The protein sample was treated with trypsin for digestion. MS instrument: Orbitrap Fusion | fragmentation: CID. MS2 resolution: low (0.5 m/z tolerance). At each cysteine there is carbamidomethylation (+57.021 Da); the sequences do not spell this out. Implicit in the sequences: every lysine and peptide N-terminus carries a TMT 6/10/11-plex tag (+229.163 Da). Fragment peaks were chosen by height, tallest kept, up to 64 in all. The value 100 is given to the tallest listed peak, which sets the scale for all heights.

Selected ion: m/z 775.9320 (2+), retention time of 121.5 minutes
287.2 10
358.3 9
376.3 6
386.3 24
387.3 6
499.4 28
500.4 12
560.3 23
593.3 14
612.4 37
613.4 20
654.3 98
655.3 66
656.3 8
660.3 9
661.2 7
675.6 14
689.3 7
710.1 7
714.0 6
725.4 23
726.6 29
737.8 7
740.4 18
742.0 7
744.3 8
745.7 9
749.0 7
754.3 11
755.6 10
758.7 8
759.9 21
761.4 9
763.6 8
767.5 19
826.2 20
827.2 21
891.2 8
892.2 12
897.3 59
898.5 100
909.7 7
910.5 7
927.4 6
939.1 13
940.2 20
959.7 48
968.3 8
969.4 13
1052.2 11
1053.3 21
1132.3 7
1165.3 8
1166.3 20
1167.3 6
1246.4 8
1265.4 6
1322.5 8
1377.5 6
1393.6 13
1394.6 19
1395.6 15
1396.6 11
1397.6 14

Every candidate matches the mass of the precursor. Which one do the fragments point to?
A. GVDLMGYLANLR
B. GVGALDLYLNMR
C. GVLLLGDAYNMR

GVLLLGDAYNMR, labeled C. Match counts for b and y ions: 5 for A, 4 for B and 12 for C.

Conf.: near certain
Ion assignments: 287.2 b_1+, 358.3 a_2+, 376.3 y_6-H2O++, 386.3 b_2+, 387.3 b_2+ M+1, 499.4 b_3+, 500.4 b_3+ M+1, 612.4 b_4+, 654.3 y_5+, 725.4 b_5+